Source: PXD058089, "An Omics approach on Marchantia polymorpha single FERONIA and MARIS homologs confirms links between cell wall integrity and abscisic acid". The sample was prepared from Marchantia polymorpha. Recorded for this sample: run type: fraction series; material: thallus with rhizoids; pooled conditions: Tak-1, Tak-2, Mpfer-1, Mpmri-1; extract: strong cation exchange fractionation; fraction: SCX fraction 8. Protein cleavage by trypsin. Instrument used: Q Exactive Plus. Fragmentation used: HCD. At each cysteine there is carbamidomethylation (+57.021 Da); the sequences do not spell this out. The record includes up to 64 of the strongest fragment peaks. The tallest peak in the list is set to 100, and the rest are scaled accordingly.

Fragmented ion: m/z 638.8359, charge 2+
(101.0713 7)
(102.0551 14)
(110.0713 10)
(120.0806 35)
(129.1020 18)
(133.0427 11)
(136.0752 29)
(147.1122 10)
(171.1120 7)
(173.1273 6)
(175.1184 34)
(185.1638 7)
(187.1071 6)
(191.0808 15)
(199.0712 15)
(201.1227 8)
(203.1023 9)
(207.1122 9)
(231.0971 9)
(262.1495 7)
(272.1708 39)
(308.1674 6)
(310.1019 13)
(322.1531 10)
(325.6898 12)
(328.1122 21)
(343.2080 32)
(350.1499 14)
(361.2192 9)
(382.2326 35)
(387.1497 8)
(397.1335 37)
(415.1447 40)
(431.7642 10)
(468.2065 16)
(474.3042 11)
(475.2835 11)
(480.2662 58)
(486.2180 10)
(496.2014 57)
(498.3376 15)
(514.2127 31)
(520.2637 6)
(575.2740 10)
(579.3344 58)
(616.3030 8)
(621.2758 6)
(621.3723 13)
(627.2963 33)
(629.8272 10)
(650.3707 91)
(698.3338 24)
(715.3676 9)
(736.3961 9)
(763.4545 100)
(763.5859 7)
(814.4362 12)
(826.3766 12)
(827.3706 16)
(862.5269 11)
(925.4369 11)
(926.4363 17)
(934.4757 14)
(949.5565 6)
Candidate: [-17.0265]-QSESVLAVHAPR (99%)
Formula: C55H89N17O18
Precursor error: +0.1 ppm
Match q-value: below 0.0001
What each peak is:
763.4545 → y7
650.3707 → y6
480.2662 → y4
579.3344 → y5
496.2014 → b5-H2O
415.1447 → b4
272.1708 → y2
397.1335 → b4-H2O
382.2326 → y7 2+
175.1184 → y1
627.2963 → b6
343.2080 → y3
514.2127 → b5
698.3338 → b7
328.1122 → b3
199.0712 → b2
102.0551 → imm. E
310.1019 → b3-H2O
325.6898 → y6 2+
475.2835 → y9 2+
862.5269 → y8
110.0713 → imm. H
486.2180 → a5
431.7642 → y8 2+
629.8272 → precursor-H2O 2+
387.1497 → a4
171.1120 → int(AV)
101.0713 → imm. Q
949.5565 → y9
187.1071 → int(SV)